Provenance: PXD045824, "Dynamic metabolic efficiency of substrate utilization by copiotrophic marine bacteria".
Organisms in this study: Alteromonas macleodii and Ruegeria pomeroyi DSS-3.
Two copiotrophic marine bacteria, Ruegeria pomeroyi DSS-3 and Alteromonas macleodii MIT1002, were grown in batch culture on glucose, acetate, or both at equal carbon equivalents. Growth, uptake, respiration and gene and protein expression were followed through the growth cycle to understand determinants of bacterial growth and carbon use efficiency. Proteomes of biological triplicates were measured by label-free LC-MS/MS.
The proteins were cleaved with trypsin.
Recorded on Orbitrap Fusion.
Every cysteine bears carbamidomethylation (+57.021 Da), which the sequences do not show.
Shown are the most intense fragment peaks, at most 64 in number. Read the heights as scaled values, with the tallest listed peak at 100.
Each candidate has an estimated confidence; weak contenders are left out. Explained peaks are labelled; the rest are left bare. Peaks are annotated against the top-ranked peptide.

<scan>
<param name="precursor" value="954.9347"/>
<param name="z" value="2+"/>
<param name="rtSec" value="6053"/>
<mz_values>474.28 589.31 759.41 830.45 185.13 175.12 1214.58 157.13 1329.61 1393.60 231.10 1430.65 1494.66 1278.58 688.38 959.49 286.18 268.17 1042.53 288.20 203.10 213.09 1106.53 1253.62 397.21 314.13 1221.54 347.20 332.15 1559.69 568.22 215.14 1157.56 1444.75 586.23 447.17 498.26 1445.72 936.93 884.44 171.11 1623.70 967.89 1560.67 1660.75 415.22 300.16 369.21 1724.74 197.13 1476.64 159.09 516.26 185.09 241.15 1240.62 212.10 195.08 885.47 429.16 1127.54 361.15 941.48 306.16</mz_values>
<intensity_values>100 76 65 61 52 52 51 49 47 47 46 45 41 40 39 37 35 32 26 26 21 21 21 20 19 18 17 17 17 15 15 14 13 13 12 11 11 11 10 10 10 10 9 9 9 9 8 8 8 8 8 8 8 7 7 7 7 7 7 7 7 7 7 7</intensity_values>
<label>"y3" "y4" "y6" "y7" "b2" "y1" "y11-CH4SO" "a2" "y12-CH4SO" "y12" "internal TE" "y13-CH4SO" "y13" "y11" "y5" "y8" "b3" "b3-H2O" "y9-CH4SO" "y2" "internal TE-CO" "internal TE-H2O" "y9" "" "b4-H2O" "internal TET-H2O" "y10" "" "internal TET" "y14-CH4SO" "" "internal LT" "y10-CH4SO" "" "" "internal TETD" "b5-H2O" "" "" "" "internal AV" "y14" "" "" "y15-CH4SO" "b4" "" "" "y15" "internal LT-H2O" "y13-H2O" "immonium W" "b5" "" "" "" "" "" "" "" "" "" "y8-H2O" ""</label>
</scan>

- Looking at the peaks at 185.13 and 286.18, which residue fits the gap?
  Observed difference: 101.05. Matching residue: threonine (T). Residue mass: 101.05.

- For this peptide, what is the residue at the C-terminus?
  R (arginine).

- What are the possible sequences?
  ALTETDGDM(+15.99)EAAVDWLR (very strong)

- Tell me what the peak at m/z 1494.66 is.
  The m/z 1494.66 peak is y13, meaning the last 13 residues (TDGDMEAAVDWLR), charge 1+.

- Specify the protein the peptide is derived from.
  Elongation factor Ts (tsf, Q5LRZ5, Ruegeria pomeroyi), residues 25 to 41.

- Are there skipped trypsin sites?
  Missed sites: 0.

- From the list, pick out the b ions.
  b2, b3, b4 and b5.